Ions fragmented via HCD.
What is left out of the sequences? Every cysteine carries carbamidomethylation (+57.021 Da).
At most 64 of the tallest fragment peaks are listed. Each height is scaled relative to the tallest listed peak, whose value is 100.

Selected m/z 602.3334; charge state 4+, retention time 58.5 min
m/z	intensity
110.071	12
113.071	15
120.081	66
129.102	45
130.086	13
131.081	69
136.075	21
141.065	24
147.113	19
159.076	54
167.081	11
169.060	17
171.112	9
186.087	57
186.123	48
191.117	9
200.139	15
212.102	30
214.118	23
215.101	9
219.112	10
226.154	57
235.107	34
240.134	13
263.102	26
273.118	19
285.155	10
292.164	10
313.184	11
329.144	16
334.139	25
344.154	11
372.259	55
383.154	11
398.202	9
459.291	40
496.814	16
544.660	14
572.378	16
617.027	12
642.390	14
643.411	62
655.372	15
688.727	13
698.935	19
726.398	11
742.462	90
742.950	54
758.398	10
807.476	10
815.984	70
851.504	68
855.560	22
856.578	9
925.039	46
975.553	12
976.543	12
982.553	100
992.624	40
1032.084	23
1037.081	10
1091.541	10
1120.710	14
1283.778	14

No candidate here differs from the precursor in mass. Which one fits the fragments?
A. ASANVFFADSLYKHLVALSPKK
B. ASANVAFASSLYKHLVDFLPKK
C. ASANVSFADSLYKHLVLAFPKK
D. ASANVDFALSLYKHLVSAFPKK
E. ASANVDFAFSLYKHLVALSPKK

(E)
Matched b and y ions per candidate: 19 for A, 8 for B, 8 for C, 12 for D and 22 for E.

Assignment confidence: 99%
Peak labels: y1 at 147.113, y3 at 372.259, y4 at 459.291, y5 at 572.378, y6 at 643.411, y8 at 855.560, y9 at 992.624, y9^2+ at 496.814, y10 at 1120.710, y11 at 1283.778, y11^2+ at 642.390, y12^2+ at 698.935, y14^2+ at 815.984, y15^2+ at 851.504, y16^2+ at 925.039, y16^3+ at 617.027, y17^2+ at 982.553, y17^3+ at 655.372, y18^2+ at 1032.084, y19^3+ at 726.398, b2 at 159.076, b4 at 344.154, y1-H2O at 129.102, y1-NH3 at 130.086, y14-NH3^2+ at 807.476, b2-H2O at 141.065, b3-H2O at 212.102, a2 at 131.081, VA internal at 171.112, AN internal at 186.087, NV-CO internal at 186.123, FA-CO internal at 191.117, NV internal at 214.118, VD internal at 215.101, FA internal at 219.112, PK internal at 226.154, FS internal at 235.107, DF internal at 263.102, SAN internal at 273.118, ANV internal at 285.155, YK internal at 292.164, SPK internal at 313.184, NVD internal at 329.144, DFA internal at 334.139, immonium H at 110.071, immonium F at 120.081, immonium Y at 136.075